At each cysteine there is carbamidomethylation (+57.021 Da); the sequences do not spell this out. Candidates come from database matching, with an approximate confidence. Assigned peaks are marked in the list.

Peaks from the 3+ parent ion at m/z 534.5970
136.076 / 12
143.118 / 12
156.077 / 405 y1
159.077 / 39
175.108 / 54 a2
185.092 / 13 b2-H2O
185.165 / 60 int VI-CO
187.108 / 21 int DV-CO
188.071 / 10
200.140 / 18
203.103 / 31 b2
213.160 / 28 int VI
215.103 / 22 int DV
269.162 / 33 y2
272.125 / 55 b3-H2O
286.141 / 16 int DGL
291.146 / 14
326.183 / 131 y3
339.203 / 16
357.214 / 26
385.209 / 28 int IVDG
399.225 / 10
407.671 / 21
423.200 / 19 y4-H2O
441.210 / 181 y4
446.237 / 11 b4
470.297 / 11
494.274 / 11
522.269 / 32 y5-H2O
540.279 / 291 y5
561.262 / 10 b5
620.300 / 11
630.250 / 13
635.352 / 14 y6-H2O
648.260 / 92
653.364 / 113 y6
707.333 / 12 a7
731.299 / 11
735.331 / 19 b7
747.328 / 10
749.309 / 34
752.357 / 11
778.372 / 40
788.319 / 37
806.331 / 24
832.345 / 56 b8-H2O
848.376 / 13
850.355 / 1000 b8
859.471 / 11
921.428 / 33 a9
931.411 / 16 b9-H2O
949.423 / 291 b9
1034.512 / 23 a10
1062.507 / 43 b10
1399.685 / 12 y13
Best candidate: TTSRDSSDVIVDGLH - 99%
Elemental formula: C65H108N20O27
Theoretical neutral mass: 1600.7693 Da
Precursor mass error: -0.1 ppm
Explained intensity: 86%
Bond coverage: 11 of 14
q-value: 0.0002
Order taken from the database: S3-R4

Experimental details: organism=Caenorhabditis elegans. Conditions of this sample: strain: syp-4::ha(ie29); gfp::cosa-1(meIs8); genotype: HA-tagged SYP-4, GFP-tagged COSA-1; material: meiotic nuclei from germline; time: young adult (48 hours after L1); medium: peptone-enriched nematode growth medium with E. coli OP50; treatment: bait: anti-HA antibody (SYP-4::HA); extract: anti-HA immunoprecipitation, in-gel digestion. The peptides come from proteins digested with chymotrypsin.